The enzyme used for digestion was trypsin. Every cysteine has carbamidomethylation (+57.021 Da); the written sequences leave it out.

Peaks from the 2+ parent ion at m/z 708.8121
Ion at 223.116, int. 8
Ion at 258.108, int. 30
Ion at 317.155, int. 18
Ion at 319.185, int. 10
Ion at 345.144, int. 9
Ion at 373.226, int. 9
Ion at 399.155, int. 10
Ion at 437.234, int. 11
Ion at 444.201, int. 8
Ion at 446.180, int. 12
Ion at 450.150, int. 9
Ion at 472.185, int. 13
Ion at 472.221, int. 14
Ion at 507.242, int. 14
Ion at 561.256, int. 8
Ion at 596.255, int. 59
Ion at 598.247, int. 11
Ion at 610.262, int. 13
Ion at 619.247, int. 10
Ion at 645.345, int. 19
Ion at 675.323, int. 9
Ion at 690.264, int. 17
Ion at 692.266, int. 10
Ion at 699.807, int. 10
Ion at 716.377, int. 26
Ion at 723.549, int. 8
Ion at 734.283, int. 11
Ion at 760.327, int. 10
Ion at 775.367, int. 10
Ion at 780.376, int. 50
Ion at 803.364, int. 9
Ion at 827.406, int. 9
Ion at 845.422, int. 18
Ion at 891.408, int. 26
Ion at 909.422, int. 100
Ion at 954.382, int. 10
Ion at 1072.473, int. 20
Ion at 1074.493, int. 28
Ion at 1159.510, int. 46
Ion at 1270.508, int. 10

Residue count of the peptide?
Number of residues: 13.

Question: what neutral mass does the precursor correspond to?
Subtract 1.00728 from the m/z and multiply the result by 2: 1415.610 Da.

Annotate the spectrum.
596.255: y5
780.376: y7 +AI
909.422: y8 +E
1072.473: y9 +Y
1159.510: y10 +S
258.108: b3 +EGA
345.144: b4 +S
1270.508: b12
716.377: y7-CH4SO
845.422: y8-CH4SO
891.408: y8-H2O
619.247: b6-H2O
690.264: b7-H2O
803.364: b8-H2O
699.807: prec-H2O++
450.150: CAAM[Oxidation] internal

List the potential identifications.
1. EGASYEAICAAM[Oxidation]K: 99%